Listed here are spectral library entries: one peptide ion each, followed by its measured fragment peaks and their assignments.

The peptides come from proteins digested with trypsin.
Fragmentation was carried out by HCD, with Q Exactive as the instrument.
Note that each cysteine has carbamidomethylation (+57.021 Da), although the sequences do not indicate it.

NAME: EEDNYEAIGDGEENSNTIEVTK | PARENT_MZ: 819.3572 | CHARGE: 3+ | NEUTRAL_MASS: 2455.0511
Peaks
102.055 / 39% [a1]
129.102 / 20% [y1-18]
130.087 / 7% [y1-17]
136.076 / 16% [Y immonium]
147.113 / 37% [y1]
157.134 / 7%
159.077 / 7% [int(GE-28)]
173.055 / 17% [int(GD)]
187.071 / 34% [int(GE)]
201.088 / 8% [int(EA)]
215.177 / 8%
230.078 / 31% [int(DN)]
230.151 / 7% [y2-18]
231.098 / 15% [a2]
241.082 / 20% [b2-18]
248.161 / 65% [y2]
259.092 / 9% [b2]
278.113 / 7% [int(NY)]
293.114 / 9% [int(YE)]
301.495 / 8%
302.099 / 7% [int(DGE)]
313.115 / 7% [int(ENS-18)]
330.252 / 8%
331.126 / 7% [int(ENS)]
341.108 / 15% [int(EDN-18)]
347.230 / 34% [y3]
359.121 / 10% [int(EDN)]
364.151 / 10% [int(YEA)]
425.130 / 16%
470.150 / 29% [b4-18]
476.274 / 63% [y4]
488.164 / 16% [b4]
505.159 / 7%
522.184 / 7% [int(EDNY)]
534.314 / 16%
576.188 / 7%
588.195 / 9%
589.356 / 25% [y5]
616.192 / 6%
633.215 / 36% [b5-18]
638.335 / 100%
651.223 / 31% [b5]
688.857 / 19%
690.403 / 32% [y6]
762.261 / 18% [b6-18]
763.242 / 20% [b6-17]
775.387 / 7%
780.264 / 9% [b6]
804.453 / 37% [y7]
809.896 / 7%
833.300 / 17% [b7-18]
834.278 / 34% [b7-17]
835.292 / 7%
851.304 / 36% [b7]
891.479 / 48% [y8]
947.360 / 8% [b8-17]
964.391 / 18% [b8]
988.485 / 21% [y9-17]
1005.527 / 73% [y9]
1117.543 / 21% [y10-17]
1134.565 / 53% [y10]
1320.609 / 8% [y12]
1475.660 / 8% [y14-17]
1492.660 / 18% [y14]
Match probability: 0.99

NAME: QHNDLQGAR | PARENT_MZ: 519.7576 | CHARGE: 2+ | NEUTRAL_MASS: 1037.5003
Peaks
110.072 / 33% [H immonium]
112.087 / 18% [R-17 immonium]
129.103 / 49%
130.087 / 34%
133.043 / 11%
136.062 / 10%
147.113 / 49%
149.045 / 9%
156.077 / 26%
157.097 / 8%
158.093 / 13% [y1-17]
167.055 / 14%
167.081 / 10%
175.119 / 51% [y1]
185.091 / 8%
220.120 / 22%
221.103 / 25%
234.145 / 19%
246.156 / 10% [y2]
248.114 / 21% [b2-18]
249.098 / 41% [b2-17]
257.124 / 9% [int(QGA)]
286.148 / 10% [y3-17]
299.062 / 61%
300.061 / 9%
300.167 / 8%
303.178 / 24% [y3]
307.144 / 30%
315.253 / 12%
344.975 / 9%
347.639 / 15%
359.241 / 100%
363.141 / 8% [b3-17]
388.150 / 10%
390.211 / 8%
403.155 / 12%
415.036 / 13%
431.237 / 18% [y4]
438.654 / 15%
444.159 / 13%
444.655 / 17%
453.171 / 35%
453.666 / 15%
455.730 / 23% [y8^2]
459.169 / 20%
460.175 / 23%
466.176 / 13%
466.664 / 11%
468.175 / 35%
475.178 / 23%
475.672 / 25%
476.167 / 9%
478.168 / 17% [b4-17]
501.226 / 13%
502.239 / 31%
502.734 / 10%
510.754 / 79% [parent-18^2]
528.311 / 10%
544.322 / 26% [y5]
561.115 / 8%
637.342 / 18%
659.349 / 23% [y6]
756.359 / 10% [y7-17]
773.391 / 77% [y7]
Match probability: 0.99

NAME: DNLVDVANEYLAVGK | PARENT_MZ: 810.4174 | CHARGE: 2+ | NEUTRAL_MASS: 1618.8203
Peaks
101.071 / 5%
110.072 / 7%
120.081 / 16%
129.102 / 8% [y1-18]
130.087 / 6% [y1-17]
133.043 / 4%
136.076 / 14% [Y immonium]
147.113 / 11% [y1]
171.113 / 4% [int(VA)]
173.128 / 5%
175.120 / 16%
183.150 / 7%
185.165 / 4%
186.087 / 4% [int(AN)]
201.123 / 5%
202.082 / 5% [a2]
204.135 / 21% [y2]
211.144 / 4%
213.050 / 4% [b2-17]
215.139 / 5%
230.077 / 75% [b2]
243.133 / 4%
251.103 / 5%
254.151 / 5%
272.172 / 100%
298.139 / 4%
303.205 / 8% [y3]
315.166 / 10% [a3]
328.186 / 5% [int(LVD)]
336.120 / 7%
343.162 / 49% [b3]
357.250 / 10%
374.241 / 12% [y4]
397.208 / 7%
442.232 / 6% [b4]
487.327 / 6% [y5]
540.230 / 4% [b5-17]
557.259 / 6% [b5]
564.277 / 4%
591.281 / 4%
674.374 / 7%
700.250 / 6%
773.442 / 7%
805.375 / 4%
827.320 / 5%
872.502 / 6%
876.403 / 4%
893.475 / 11% [y8]
964.513 / 20% [y9]
975.474 / 4%
1021.472 / 4%
1022.489 / 11%
1063.586 / 9% [y10]
1064.575 / 4%
1080.427 / 5%
1082.632 / 4%
1125.468 / 5%
1135.554 / 4%
1178.605 / 34% [y11]
1233.455 / 4%
1277.666 / 11% [y12]
1329.477 / 6%
1347.496 / 8%
1348.505 / 9%
Match probability: 0.99

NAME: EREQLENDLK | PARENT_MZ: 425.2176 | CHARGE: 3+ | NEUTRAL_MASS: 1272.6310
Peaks
101.071 / 9% [Q immonium]
102.055 / 53% [a1]
110.071 / 4%
113.072 / 7%
129.103 / 38% [y1-18]
130.050 / 11%
130.087 / 22% [y1-17]
147.113 / 48% [y1]
197.128 / 7%
201.124 / 9% [int(DL-28)]
226.083 / 9%
229.118 / 4% [int(DL)]
230.077 / 20% [int(ND)]
231.609 / 25%
242.187 / 4% [y2-18]
249.128 / 18%
254.119 / 10%
258.132 / 4%
260.197 / 71% [y2]
263.125 / 10% [b4-18^2]
268.142 / 15% [b2-18]
269.126 / 11% [b2-17]
272.130 / 8% [b4^2]
286.152 / 10% [b2]
288.151 / 43%
297.155 / 20%
301.511 / 6%
306.162 / 16%
314.676 / 4%
341.109 / 22% [int(END-18)]
343.162 / 12% [int(NDL)]
359.119 / 18% [int(END)]
369.189 / 4%
375.224 / 18% [y3]
396.198 / 4% [int(REQ-18)]
397.185 / 26% [b3-18]
414.210 / 41% [int(REQ)]
415.196 / 20% [b3]
432.220 / 14%
472.196 / 6%
489.268 / 61% [y4]
490.201 / 4%
497.247 / 9%
507.231 / 16%
508.228 / 8%
515.257 / 17% [a4]
525.242 / 62% [b4-18]
543.253 / 100% [b4]
543.349 / 4%
583.269 / 4%
593.305 / 9%
600.300 / 55% [y5-18]
603.292 / 7%
611.316 / 7%
618.310 / 71% [y5]
621.301 / 20%
628.340 / 14% [a5]
638.332 / 13% [b5-18]
639.319 / 15%
656.337 / 20% [b5]
731.396 / 19% [y6]
735.356 / 4%
750.339 / 7%
785.376 / 7% [b6]
Match probability: 0.99